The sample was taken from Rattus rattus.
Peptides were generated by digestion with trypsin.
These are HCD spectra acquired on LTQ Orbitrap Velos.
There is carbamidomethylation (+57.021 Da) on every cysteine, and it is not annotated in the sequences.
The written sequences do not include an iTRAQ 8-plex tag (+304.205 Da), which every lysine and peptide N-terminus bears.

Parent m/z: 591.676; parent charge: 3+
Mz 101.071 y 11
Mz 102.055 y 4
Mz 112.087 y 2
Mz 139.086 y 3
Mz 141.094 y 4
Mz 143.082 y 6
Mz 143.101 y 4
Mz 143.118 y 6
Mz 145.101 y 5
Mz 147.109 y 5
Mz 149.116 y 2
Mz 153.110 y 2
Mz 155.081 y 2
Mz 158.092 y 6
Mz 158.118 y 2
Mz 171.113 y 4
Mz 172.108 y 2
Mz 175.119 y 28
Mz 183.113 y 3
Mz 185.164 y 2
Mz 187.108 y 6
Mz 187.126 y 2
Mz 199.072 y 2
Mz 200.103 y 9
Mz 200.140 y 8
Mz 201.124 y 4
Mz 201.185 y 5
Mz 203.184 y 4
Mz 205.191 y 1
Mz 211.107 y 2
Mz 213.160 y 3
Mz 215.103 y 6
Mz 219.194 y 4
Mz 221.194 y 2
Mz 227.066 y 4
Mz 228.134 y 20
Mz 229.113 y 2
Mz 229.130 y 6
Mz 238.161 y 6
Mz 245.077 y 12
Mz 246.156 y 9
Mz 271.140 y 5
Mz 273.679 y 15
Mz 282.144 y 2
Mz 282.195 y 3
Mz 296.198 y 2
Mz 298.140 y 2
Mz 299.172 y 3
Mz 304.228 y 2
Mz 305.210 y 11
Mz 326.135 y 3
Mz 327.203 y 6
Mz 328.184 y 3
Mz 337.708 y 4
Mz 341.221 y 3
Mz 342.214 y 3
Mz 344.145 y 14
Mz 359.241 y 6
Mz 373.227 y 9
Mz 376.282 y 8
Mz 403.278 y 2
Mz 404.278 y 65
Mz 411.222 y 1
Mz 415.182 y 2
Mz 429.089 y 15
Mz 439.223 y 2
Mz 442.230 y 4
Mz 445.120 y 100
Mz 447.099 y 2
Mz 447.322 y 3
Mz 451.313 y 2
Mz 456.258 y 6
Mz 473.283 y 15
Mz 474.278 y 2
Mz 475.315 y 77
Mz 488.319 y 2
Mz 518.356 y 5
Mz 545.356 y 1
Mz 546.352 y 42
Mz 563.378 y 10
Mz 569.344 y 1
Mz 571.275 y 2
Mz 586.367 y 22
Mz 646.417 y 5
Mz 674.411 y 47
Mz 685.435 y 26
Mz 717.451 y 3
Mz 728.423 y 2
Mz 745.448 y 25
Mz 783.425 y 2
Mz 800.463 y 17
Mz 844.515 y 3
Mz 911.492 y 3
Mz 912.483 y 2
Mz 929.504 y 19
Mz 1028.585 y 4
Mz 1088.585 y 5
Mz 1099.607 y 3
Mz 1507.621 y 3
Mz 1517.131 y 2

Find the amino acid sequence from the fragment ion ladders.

Given a precursor m/z of 591.676 and a charge of 3+, the neutral mass equals 1772.006 Da.

Take water plus a proton (19.018) as the start and read the y series from the C-terminus:
y1 175.119: +156.101 = R
y2 246.156: +71.037 = A
y3 359.241: +113.085 = L/I
y4 473.283: +114.042 = N
y5 586.367: +113.084 = L/I
y6 685.435: +99.068 = V
y7 800.463: +115.028 = D
y8 929.504: +129.041 = E
y9 1028.585: +99.081 = V
y10 1099.607: +71.022 = A
Taking the last y ion from MH+ leaves 673.41 = an open gap

Starting from a proton (1.007), the b series reads from the N-terminus:
b1 404.278: +403.271 = V with the terminal +304.21
b2 475.315: +71.037 = A
b3 546.352: +71.037 = A
b4 674.411: +128.059 = Q
b5 745.448: +71.037 = A
b6 844.515: +99.067 = V
b8 1088.585: +244.070 = perhaps D + E, or M(+15.99) + P (order unknown)

The matched sequence, VAAQAVEDVLNIAR, has a theoretical mass of 1772.010 Da. Caveat: nothing in these steps tells L from I.

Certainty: confident
Fragment annotation: [(175.119, "y1"), (246.156, "y2"), (359.241, "y3"), (473.283, "y4"), (586.367, "y5"), (685.435, "y6"), (800.463, "y7"), (929.504, "y8"), (1028.585, "y9"), (1099.607, "y10"), (404.278, "b1"), (475.315, "b2"), (546.352, "b3"), (674.411, "b4"), (745.448, "b5"), (844.515, "b6"), (1088.585, "b8"), (158.092, "y1-NH3"), (229.130, "y2-NH3"), (342.214, "y3-NH3"), (456.258, "y4-NH3"), (569.344, "y5-NH3"), (783.425, "y7-NH3"), (911.492, "y8-H2O"), (912.483, "y8-NH3"), (728.423, "b5-NH3"), (376.282, "a1"), (447.322, "a2"), (518.356, "a3"), (646.417, "a4"), (717.451, "a5"), (143.082, "internal-AA"), (143.118, "internal-AV-CO"), (171.113, "internal-AV"), (172.108, "internal-AQ-CO"), (185.164, "internal-VL-CO"), (187.108, "internal-DV-CO"), (200.103, "internal-AQ"), (200.140, "internal-LN-CO"), (201.124, "internal-VE-CO"), (211.107, "internal-VE-H2O"), (213.160, "internal-VL"), (215.103, "internal-DV"), (227.066, "internal-ED-H2O"), (228.134, "internal-LN"), (229.113, "internal-VE"), (245.077, "internal-ED"), (271.140, "internal-AAQ"), (299.172, "internal-QAV"), (326.135, "internal-VED-H2O"), (327.203, "internal-VLN"), (328.184, "internal-DVL"), (341.221, "internal-LNI"), (344.145, "internal-VED"), (415.182, "internal-AVED"), (442.230, "internal-DVLN"), (101.071, "immonium Q"), (102.055, "immonium E"), (112.087, "immonium R-NH3"), (305.210, "cleaved tag"), (474.278, "y4 13C")]